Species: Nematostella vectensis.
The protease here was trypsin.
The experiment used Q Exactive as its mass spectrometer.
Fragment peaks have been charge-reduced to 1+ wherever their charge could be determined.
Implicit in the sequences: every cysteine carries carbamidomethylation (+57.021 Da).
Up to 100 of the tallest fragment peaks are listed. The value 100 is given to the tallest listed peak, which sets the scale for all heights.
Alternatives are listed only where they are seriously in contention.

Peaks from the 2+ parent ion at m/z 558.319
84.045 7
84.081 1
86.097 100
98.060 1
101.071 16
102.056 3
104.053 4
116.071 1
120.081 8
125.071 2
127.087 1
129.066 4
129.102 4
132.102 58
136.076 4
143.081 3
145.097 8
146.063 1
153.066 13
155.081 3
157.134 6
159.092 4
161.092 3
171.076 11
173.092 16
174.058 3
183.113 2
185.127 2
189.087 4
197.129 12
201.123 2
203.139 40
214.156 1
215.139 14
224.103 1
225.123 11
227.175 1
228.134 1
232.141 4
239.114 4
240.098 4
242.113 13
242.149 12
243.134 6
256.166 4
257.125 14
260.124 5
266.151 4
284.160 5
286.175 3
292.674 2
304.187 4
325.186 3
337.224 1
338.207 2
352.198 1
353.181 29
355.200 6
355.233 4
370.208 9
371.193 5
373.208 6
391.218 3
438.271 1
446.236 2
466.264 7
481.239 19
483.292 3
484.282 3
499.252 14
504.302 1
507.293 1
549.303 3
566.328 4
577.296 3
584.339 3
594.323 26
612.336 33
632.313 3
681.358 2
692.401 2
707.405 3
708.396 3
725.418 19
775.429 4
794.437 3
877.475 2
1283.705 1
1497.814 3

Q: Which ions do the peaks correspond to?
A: {"86.097": "imm. L/I", "132.102": "y1", "203.139": "y2", "612.336": "b5", "353.181": "b3-H2O", "594.323": "b5-H2O", "725.418": "b6", "481.239": "b4-H2O", "101.071": "imm. Q", "173.092": "int TA", "215.139": "a2", "257.125": "int QQ", "499.252": "b4", "242.113": "int STA-H2O", "242.149": "int LQ", "225.123": "b2-H2O", "171.076": "int ST-H2O", "370.208": "int LQQ", "145.097": "int TA-CO", "84.045": "imm. E-H2O", "373.208": "y4-H2O", "243.134": "b2", "371.193": "b3", "260.124": "int STA", "355.233": "int QIL", "304.187": "y3", "189.087": "int ST", "286.175": "y3-H2O", "391.218": "y4", "794.437": "b7-H2O", "708.396": "b6-NH3", "483.292": "int LQQI", "584.339": "a5", "707.405": "b6-H2O", "155.081": "int TA-H2O", "102.056": "a1", "161.092": "int ST-CO", "183.113": "int LS-H2O", "185.127": "y2-H2O", "201.123": "int LS", "504.302": "y5", "227.175": "int IL", "214.156": "int LQ-CO"}

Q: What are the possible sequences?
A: ELQQILSTAL (high, 99%)

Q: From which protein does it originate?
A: Uncharacterized protein (NEMVEDRAFT_v1g243450, A7S7W7), residues 531 to 540.

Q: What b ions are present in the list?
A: b2, b3, b4, b5 and b6.

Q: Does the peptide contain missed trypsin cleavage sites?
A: No missed sites.